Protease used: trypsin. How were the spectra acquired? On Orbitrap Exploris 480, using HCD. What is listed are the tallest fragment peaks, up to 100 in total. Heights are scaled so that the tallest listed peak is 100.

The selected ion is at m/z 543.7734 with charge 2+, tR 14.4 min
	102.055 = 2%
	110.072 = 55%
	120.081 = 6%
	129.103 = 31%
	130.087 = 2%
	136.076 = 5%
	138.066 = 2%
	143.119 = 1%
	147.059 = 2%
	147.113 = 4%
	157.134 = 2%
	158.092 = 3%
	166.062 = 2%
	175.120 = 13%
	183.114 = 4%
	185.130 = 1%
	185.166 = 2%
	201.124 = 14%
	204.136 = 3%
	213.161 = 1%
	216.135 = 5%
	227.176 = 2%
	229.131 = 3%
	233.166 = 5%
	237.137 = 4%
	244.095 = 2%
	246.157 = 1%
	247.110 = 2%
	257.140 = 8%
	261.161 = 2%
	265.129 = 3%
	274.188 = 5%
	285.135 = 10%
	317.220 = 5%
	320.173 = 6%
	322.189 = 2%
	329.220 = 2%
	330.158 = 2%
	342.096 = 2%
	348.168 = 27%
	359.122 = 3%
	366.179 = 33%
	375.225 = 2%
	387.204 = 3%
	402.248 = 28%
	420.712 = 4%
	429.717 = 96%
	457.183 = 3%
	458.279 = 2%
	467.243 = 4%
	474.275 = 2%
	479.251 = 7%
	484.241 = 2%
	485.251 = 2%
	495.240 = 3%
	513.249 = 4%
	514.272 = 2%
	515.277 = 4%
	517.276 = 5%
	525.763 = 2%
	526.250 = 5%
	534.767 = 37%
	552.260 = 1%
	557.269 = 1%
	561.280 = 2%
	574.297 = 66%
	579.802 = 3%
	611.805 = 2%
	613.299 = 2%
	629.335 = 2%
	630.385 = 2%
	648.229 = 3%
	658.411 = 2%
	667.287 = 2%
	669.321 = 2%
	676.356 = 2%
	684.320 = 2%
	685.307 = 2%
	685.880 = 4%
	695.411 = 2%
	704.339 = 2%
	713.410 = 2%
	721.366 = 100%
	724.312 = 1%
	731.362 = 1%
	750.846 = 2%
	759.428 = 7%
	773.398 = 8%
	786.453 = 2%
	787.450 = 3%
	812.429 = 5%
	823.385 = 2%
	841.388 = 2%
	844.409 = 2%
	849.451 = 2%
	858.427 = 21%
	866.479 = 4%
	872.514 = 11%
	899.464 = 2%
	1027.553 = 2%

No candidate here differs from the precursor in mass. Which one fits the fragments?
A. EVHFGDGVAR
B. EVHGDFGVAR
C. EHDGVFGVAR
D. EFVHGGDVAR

Select A (EVHFGDGVAR). Counting the matched b and y ions gives 12 for A, 10 for B, 6 for C and 7 for D.

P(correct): 0.99
Assignments: 102.06: a1; 110.07: immonium H; 120.08: immonium F; 158.09: y1-NH3; 175.12: y1; 201.12: a2; 229.13: y2-NH3; 237.14: VH internal; 246.16: y2; 257.14: HF-CO internal; 285.14: HF internal; 348.17: b3-H2O; 366.18: b3; 402.25: y4; 420.71: y8-H2O^2; 429.72: y8^2; 457.18: HFGD internal; 479.25: y9^2; 485.25: a4; 495.24: b4-H2O; 513.25: b4; 517.28: y5; 534.77: precursor-H2O^2; 552.26: b5-H2O; 557.27: y6-NH3; 574.30: y6; 667.29: b6-H2O; 704.34: y7-NH3; 721.37: y7; 724.31: b7-H2O; 823.39: b8-H2O; 841.39: b8; 858.43: y8
Apparently also in the isolation window: SKIEAALVEK (2+, m/z 544.32): 147.11: y1; 216.14: b2; 329.22: b3; 375.23: y3; 630.39: y6; 759.43: y7; 872.51: y8